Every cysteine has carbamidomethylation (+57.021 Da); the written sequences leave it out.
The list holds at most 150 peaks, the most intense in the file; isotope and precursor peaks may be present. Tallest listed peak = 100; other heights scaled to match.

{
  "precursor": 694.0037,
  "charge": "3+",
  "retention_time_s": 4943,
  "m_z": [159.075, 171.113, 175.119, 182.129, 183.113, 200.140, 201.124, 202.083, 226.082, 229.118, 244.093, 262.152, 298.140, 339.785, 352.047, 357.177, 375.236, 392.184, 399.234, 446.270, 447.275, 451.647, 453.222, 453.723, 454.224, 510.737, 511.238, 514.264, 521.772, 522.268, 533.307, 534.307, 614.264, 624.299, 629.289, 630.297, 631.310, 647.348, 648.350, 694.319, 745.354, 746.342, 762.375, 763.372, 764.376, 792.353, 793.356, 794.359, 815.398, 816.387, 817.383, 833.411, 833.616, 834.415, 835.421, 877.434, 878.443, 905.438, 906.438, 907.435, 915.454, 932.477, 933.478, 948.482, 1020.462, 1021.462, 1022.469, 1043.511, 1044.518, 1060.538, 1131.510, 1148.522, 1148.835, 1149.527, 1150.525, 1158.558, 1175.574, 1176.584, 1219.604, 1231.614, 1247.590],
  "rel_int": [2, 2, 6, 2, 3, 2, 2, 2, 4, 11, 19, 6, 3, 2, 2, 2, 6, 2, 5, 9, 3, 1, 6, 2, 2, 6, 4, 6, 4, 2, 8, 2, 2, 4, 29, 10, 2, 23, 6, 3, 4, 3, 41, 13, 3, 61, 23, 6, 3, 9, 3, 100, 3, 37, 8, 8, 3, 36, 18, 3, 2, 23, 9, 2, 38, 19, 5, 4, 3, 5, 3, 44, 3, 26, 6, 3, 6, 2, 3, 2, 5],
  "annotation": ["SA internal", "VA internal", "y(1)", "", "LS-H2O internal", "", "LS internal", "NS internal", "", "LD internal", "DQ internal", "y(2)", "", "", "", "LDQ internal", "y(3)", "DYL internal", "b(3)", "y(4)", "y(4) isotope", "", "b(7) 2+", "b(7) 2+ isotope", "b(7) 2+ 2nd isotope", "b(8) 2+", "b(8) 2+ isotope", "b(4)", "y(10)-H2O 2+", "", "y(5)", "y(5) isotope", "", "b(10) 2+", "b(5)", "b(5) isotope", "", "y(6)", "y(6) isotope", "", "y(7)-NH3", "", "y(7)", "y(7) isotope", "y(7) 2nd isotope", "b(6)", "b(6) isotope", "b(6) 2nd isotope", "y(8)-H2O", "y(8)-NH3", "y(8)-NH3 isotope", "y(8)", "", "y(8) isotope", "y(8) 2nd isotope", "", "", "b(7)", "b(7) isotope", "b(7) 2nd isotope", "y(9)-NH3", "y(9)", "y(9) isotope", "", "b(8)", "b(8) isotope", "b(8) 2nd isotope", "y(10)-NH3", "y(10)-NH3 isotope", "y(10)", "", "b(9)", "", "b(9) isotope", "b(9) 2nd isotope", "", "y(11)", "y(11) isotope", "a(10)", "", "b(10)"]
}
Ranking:
1) RLEDDYLDQVADNSALSR: secure, 99%
Theoretical neutral mass: 2078.9869 Da
Cleavages seen: 15 of 17
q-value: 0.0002
Organism: Ramazzottius varieornatus

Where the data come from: The study's record names Ramazzottius varieornatus and Hypsibius exemplaris. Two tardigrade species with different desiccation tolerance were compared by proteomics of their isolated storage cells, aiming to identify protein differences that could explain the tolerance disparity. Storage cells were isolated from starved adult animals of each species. Sample details: material: storage cells; treatment: starved 48 h. The enzyme used for digestion was trypsin. Mass spectrometer Orbitrap Exploris 480, fragmentation HCD.